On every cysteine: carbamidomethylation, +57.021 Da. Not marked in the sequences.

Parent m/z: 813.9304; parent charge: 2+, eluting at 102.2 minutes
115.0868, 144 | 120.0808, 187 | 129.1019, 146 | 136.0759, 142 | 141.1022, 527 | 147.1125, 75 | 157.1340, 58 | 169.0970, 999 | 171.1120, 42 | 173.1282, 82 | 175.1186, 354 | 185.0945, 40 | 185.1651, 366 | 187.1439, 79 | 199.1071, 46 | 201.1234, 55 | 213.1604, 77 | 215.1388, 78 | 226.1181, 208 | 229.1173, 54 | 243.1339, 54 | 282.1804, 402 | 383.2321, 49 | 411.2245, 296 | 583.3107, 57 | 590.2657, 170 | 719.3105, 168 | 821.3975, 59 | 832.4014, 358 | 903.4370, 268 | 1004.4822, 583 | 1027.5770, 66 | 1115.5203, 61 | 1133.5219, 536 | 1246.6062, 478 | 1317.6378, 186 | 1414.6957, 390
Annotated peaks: 169.10 [PA internal]; 1004.48 [y8]; 1133.52 [y9]; 141.10 [PA-CO internal]; 1246.61 [y10]; 282.18 [PAL internal]; 1414.70 [y12]; 185.17 [a2]; 832.40 [y6]; 175.12 [y1]; 411.22 [PALE internal]; 903.44 [y7]; 1317.64 [y11]; 590.27 [y4]; 719.31 [y5]; 215.14 [LE-CO internal]; 213.16 [b2]; 1115.52 [y9-H2O]; 583.31 [PALETA internal]; 243.13 [LE internal]
Candidate peptides:
* LVPALETALENWDR, probability 99%
Modifications: none
Precursor error: +3.0 ppm
Share of listed intensity explained: 81%
Protein: GTPase Der (der, A0A4Y4BCM1)
Neutral mass: 1625.846 Da
Stretches of unproven order: L1-V2, N11-D13

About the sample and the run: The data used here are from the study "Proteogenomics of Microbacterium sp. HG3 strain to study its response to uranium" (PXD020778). The sample analysed here came from Microbacterium sp. Experimental condition: strain: HG3. Cleavage enzyme: trypsin. Instrument | Q Exactive HF.